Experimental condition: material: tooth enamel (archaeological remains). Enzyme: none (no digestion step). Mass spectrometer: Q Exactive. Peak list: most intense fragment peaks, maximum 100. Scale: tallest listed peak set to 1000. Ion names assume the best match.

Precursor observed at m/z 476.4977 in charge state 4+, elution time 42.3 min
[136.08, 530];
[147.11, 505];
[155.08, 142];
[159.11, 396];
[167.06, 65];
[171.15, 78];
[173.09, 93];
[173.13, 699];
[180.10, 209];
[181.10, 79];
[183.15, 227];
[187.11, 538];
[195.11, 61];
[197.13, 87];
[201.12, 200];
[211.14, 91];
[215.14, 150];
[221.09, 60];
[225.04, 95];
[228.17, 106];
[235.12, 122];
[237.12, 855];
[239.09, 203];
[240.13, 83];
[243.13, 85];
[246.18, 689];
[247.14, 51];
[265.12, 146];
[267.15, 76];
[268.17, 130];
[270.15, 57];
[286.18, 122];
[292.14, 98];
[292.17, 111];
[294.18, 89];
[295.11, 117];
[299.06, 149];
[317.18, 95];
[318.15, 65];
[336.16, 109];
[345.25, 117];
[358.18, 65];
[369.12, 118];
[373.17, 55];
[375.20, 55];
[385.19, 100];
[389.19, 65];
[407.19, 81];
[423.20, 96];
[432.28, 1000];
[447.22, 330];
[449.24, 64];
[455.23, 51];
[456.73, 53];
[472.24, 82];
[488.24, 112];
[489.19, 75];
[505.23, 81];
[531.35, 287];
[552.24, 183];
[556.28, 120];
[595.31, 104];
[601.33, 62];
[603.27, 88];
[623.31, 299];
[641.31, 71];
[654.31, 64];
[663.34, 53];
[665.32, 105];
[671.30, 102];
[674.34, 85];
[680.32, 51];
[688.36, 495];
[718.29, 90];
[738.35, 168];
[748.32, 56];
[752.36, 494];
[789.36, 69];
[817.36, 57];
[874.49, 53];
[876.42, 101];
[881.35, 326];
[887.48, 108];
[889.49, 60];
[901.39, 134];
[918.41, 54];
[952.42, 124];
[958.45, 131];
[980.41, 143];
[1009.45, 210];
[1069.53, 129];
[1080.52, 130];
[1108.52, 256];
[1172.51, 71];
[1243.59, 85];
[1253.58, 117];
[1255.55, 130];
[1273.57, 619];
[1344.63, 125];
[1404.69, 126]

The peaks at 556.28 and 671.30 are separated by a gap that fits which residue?
Delta = 115.02; match: aspartate (D) (residue mass 115.03).

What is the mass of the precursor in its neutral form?
M = (m/z − 1.00728) × 4 = 1901.962 Da.

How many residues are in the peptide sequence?
A total of 16 residues.

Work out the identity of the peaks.
imm. Y 136.08
y1 147.11
y3 2+ 173.13
y2-H2O 228.17
a2 237.12
y2 246.18
b2 265.12
VVS-H2O internal 268.17
VVS internal 286.18
b5 2+ 336.16
y3 345.25
KED internal 373.17
b3-H2O 375.20
KYD internal 407.19
y4 432.28
YKY internal 455.23
parent-NH3 4+ 472.24
y5 531.35
b4 556.28
b5 671.30
y8 874.49
b7 901.39
b10-H2O 1255.55
b10 1273.57

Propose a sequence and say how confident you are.
#1 TYKYDTEKEDVVSVVK 99%

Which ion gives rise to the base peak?
The ion observed at m/z 432.28 is y4. It represents the last 4 residues (SVVK), charge 1+.

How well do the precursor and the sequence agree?
The calculated m/z is 476.4978, so the error is -0.3 ppm.